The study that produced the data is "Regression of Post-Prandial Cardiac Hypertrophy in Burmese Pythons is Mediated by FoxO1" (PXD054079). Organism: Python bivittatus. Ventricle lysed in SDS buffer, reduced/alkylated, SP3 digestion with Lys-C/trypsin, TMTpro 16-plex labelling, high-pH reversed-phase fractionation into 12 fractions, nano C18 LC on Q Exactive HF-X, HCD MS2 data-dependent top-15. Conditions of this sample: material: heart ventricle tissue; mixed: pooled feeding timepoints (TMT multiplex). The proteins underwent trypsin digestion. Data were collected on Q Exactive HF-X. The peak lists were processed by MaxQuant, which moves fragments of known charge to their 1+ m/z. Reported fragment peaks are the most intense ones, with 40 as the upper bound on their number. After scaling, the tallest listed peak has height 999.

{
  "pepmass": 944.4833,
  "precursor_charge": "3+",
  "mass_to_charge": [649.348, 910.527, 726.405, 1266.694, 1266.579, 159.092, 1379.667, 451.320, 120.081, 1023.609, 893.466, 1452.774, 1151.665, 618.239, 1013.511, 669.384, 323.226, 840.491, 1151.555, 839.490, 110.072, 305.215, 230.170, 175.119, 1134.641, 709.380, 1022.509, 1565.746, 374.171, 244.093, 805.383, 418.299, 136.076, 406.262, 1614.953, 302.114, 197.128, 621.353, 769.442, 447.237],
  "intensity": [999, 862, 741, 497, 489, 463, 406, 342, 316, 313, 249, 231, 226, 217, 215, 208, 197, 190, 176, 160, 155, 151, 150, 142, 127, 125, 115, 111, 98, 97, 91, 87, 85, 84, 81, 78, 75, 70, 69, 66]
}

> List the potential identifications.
{"[TMTpro]-TNEPFEEDLWDQIAIGPLHFR": "very high, 99%"}

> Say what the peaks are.
H immonium 110.07
F immonium 120.08
W immonium 159.09
y_1 175.12
internal NE 244.09
internal WD 302.11
whole tag 305.22
internal EPF 374.17
b_1 406.26
internal PFEED 618.24
a_3 621.35
b_3 649.35
y_5 669.38
y_6-NH3 709.38
y_6 726.41
y_7 839.49
b_5 893.47
y_8 910.53
b_6 1022.51
y_9 1023.61
y_10-NH3 1134.64
b_7 1151.56
y_10 1151.67
b_8 1266.58
y_11 1266.69
b_9 1379.67
y_12 1452.77
b_10 1565.75

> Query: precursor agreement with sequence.
Theory gives m/z 944.4823; the error is then +1.1 ppm.

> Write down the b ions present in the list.
b1, b3, b5, b6, b7, b8, b9 and b10.

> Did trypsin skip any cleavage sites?
No missed sites.

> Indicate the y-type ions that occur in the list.
y1, y5, y6, y7, y8, y9, y10, y11 and y12.